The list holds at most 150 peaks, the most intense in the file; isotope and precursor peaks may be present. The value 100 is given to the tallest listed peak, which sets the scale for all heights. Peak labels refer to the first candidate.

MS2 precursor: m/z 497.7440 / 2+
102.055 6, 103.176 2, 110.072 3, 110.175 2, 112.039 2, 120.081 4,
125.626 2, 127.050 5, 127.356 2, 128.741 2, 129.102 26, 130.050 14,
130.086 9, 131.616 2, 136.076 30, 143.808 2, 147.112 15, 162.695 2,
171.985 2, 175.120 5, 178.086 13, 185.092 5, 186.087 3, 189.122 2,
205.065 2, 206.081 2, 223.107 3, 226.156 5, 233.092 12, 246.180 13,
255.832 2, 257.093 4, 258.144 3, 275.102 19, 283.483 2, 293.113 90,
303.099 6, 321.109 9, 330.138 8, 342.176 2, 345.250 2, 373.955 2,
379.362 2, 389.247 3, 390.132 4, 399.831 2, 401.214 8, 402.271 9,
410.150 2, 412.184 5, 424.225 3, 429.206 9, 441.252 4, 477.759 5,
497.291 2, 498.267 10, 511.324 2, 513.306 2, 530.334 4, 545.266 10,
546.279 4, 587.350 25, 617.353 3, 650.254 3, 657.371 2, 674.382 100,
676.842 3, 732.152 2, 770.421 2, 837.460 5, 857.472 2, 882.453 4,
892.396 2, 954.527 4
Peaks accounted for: 147.112: y1 +K | 246.180: y2 +V | 345.250: y3 +V | 402.271: y4 +G | 530.334: y5 +Q | 587.350: y6 +G | 674.382: y7 +S | 837.460: y8 +Y | 321.109: b2 +[Acetyl]-DY | 129.102: y1-H2O | 130.086: y1-NH3 | 513.306: y5-NH3 | 303.099: b2-H2O | 390.132: b3-H2O | 130.050: a1 | 293.113: a2 | 186.087: int GQ | 330.138: int SGQG | 342.176: int GQGV | 136.076: imm(Y)
Call: [Acetyl]-DYSGQGVVK (0.99)
Mods: acetylation on the N-terminus
Elemental formula: C43H67N11O16
Explained intensity: 64%
Residues whose order the peaks leave open: none

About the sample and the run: Species: Homo sapiens. Peptides were produced with trypsin as the protease. Fragmentation was carried out by HCD.